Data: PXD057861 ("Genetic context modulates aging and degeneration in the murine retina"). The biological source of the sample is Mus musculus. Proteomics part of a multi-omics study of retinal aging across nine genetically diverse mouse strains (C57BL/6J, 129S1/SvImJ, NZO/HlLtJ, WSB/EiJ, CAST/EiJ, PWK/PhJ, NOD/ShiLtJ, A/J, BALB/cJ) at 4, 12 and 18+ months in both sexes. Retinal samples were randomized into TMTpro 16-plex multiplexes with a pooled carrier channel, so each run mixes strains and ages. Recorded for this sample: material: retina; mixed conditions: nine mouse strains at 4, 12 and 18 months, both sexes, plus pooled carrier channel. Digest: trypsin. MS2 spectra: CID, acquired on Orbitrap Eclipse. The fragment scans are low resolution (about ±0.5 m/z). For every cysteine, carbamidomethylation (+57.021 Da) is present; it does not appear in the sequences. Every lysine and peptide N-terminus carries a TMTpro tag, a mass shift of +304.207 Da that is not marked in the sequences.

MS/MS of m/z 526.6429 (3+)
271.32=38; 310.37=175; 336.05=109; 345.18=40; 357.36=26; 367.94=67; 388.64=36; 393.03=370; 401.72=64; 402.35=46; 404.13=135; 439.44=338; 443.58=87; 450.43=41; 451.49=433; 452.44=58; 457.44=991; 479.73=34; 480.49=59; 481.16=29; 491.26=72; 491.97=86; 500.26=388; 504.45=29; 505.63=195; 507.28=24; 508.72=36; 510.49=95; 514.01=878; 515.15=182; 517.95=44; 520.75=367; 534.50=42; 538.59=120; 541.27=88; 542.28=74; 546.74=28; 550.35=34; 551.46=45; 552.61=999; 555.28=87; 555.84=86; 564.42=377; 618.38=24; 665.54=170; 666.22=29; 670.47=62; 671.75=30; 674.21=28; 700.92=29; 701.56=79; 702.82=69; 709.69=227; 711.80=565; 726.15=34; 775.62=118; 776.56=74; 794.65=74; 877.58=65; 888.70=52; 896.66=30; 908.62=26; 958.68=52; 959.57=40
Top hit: VHENEITK
How sure: firm, 99%
Other possibilities: none
Modifications: only the fixed ones
Elemental formula: C57[13C]14H118N14[15N]4O21
Calculated monoisotopic mass: 1576.9070 Da
Intensity explained: 57%
Residues the ladder does not order: none
Peak assignments:
336.05: b3(2+)
393.03: b4(2+)
404.13: b1
451.49: y1
452.44: y1 M+1
457.44: b5(2+)
510.49: y6-H2O(2+)
514.01: b6(2+)
520.75: precursor-H2O(3+)
534.50: y2-H2O
541.27: b2
552.61: y2
555.28: b7-H2O(2+)
564.42: b7(2+)
665.54: y3
670.47: b3
794.65: y4
908.62: y5